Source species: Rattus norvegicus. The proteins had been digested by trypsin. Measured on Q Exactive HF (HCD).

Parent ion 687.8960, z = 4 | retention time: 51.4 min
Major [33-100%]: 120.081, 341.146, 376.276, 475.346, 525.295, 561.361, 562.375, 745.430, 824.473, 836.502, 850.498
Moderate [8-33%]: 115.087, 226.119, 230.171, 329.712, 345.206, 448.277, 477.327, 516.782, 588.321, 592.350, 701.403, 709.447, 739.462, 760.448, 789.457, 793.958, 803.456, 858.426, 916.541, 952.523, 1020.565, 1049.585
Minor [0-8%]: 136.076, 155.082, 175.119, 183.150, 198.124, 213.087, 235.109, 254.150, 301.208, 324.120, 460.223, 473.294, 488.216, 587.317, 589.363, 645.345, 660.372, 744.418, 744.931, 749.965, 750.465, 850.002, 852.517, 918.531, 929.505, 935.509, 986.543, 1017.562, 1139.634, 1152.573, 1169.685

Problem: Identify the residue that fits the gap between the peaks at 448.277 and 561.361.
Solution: It works out to 113.084, which fits leucine or isoleucine (L/I) (residue mass 113.084).

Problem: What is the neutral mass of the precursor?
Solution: 2747.555 Da [(m/z − 1.00728) × 4].

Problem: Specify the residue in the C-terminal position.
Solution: Lysine, symbol K.

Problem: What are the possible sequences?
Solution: [TMT6plex]-AFLPMLDK[TMT6plex]DPLPQDFSVK[TMT6plex] (high)

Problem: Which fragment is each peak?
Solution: b11(2+) = 850.498; b9(2+) = 745.430; y3 = 562.375; y1 = 376.276; b3 = 561.361; PQD internal = 341.146; y5 = 824.473; y2 = 475.346; y7(2+) = 525.295; imm. F = 120.081; PQ internal = 226.119; y4 = 709.447; intact tag = 230.171; y7 = 1049.585; b5 = 789.457; b10(2+) = 793.958; b2 = 448.277; DK[TMT6plex]D internal = 588.321; b14(2+) = 1020.565; LDK[TMT6plex]D internal = 701.403; y7-NH3(2+) = 516.782; y6 = 952.523; b1 = 301.208; b7 = 1017.562; PQ-CO internal = 198.124; FS internal = 235.109; PQDF internal = 488.216; y6-NH3 = 935.509; DP internal = 213.087; DK[TMT6plex] internal = 473.294

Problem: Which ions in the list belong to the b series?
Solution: b1, b2, b3, b5, b7, b9, b10, b11 and b14.

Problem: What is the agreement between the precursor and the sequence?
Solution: The calculated m/z is 687.8958, so the error is +0.3 ppm.

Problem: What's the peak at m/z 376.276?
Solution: The ion at m/z 376.276 is y1, corresponding to the last residue (K), charge 1+.

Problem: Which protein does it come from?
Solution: Cathepsin F (Ctsf, Q499S6), residues 143 to 160.